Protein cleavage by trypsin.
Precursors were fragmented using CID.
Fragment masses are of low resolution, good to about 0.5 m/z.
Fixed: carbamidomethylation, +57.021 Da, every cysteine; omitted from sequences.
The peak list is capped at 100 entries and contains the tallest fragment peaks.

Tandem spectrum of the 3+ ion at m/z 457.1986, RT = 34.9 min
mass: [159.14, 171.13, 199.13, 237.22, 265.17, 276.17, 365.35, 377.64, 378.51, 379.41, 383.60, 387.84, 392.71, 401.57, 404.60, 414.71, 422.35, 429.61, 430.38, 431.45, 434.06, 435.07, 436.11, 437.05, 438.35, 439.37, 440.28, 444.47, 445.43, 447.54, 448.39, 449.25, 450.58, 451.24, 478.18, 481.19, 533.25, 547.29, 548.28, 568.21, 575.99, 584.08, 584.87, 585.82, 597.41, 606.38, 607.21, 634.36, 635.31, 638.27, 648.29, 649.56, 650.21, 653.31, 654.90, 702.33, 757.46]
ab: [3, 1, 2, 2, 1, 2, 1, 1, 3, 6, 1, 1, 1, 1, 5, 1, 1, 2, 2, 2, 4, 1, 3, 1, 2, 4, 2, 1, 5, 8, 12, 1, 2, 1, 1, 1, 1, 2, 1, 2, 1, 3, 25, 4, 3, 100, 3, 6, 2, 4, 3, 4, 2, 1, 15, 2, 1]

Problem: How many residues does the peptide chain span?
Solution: Residues: 12.

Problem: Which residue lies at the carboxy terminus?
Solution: Lysine [K].

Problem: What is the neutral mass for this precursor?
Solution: 1368.574 Da. Working: subtract the proton mass 1.00728 from the m/z, then multiply by 3.

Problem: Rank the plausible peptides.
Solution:
1) ASPHDM[+15.9949]FSNYGK [99%]

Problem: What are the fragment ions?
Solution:
- y10^2+, 606.38
- b2 +AS, 159.14
- b8^2+, 445.43
- b10^2+ +NY, 584.08
- y10-H2O^2+, 597.41

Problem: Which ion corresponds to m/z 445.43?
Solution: Peak m/z 445.43 -> b8^2+: the first 8 residues (ASPHDMFS), charge 2+.

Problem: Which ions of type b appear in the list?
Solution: b2, b8 and b10.